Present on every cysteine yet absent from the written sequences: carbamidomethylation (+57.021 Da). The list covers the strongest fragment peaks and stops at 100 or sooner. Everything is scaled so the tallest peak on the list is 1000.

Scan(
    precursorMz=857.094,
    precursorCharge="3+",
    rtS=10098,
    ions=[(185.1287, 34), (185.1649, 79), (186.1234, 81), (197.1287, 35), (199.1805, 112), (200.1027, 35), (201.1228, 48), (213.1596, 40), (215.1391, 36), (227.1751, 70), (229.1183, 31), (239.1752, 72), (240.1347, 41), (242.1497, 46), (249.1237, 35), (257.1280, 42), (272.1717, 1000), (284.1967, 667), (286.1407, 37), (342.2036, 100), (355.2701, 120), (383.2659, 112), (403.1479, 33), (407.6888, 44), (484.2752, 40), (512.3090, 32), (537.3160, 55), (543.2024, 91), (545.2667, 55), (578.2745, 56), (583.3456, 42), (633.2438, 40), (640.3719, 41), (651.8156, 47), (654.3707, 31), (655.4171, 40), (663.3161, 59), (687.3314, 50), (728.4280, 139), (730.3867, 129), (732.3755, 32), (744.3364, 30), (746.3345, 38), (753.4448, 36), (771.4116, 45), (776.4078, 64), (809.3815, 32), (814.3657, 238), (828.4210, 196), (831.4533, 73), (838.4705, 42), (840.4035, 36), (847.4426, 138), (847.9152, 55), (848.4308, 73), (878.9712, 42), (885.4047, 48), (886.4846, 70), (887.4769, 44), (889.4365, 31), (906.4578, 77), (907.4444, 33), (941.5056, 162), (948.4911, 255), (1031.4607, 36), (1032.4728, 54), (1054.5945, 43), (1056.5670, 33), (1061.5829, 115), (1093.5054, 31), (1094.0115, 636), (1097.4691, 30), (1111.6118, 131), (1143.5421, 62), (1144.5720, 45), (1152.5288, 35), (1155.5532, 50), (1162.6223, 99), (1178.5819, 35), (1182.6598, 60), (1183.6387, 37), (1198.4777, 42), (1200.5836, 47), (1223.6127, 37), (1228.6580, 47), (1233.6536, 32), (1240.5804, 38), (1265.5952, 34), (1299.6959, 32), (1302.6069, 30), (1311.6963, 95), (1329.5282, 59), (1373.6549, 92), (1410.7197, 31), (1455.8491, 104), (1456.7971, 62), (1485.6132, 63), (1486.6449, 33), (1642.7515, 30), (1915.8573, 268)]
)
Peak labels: 272.1717 y2, 545.2667 y5, 814.3657 y8, 407.6888 y8 2+, 885.4047 y9, 1032.4728 y10, 1094.0115 y20 2+, 1143.5421 y21 2+, 284.1967 b3, 383.2659 b4, 355.2701 a4, 543.2024 internal PGDSAD
Top hit: AVLVPCLSRPDVTEFAPGDSADPR
Estimated confidence: probable, 90%
Competing matches: none
Calculated monoisotopic mass: 2568.2642 Da
Matched intensity: 37%
Neutral mass: 2568.260 Da
Likely co-fragmented peptide: FTDDATITALNSTWR (2+, m/z 856.42): 249.1237 b2, 663.3161 y5, 776.4078 y6, 847.4426 y7, 948.4911 y8, 1162.6223 y10, 1233.6536 y11

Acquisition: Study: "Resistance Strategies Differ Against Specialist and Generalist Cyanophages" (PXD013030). Sample conditions: organism: Synechococcus; treatment: cyanophage infection. Digestion of the proteins employed trypsin. Spectra were recorded on Q Exactive using HCD fragmentation.